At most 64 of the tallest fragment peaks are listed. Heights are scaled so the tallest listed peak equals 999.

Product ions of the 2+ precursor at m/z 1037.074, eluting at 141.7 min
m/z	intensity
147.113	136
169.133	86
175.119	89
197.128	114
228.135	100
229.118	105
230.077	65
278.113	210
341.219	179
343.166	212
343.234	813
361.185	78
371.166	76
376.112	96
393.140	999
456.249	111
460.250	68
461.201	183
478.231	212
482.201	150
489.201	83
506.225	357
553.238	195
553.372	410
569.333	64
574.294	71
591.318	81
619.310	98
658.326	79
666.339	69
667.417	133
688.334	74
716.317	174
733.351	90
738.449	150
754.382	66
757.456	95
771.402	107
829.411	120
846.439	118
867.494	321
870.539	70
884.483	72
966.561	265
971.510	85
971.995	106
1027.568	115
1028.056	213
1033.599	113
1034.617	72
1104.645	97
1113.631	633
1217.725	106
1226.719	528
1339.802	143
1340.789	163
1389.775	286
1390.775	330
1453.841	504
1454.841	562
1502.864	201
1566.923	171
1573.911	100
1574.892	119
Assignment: YNDLINLLFVEANPIPVK with an M+1 precursor - probable
Mods: none; Intensity explained: 68%; Backbone bonds with an ion: 14 of 17; Observed mass: 2072.133 Da (M+1 peak); Order not fixed by the main ion series: Y1-N2, P14-I15, P16-V17
Labelled peaks: 147.113 is y1, 169.133 is PV-CO internal, 197.128 is PV internal, 228.135 is IN internal, 229.118 is DL internal, 230.077 is ND internal, 278.113 is b2, 341.219 is LIN internal, 343.234 is y3, 376.112 is b3-NH3, 393.140 is b3, 478.231 is a4, 489.201 is b4-NH3, 506.225 is b4, 553.372 is y5, 591.318 is a5, 619.310 is b5, 667.417 is y6, 733.351 is b6, 738.449 is y7, 829.411 is b7-NH3, 846.439 is b7, 867.494 is y8, 966.561 is y9, 1027.568 is p-H2O(2+), 1028.056 is p-NH3(2+), 1113.631 is y10, 1226.719 is y11, 1339.802 is y12, 1453.841 is y13, 1454.841 is y13+i, 1566.923 is y14

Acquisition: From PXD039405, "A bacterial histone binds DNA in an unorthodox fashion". Sample conditions: organism: Bdellovibrio bacteriovorus; material: cells; extract: whole cell extract; method: Q Exactive, HCD, 120 min gradient. Protease for the digest: trypsin. Peptides were fragmented with HCD.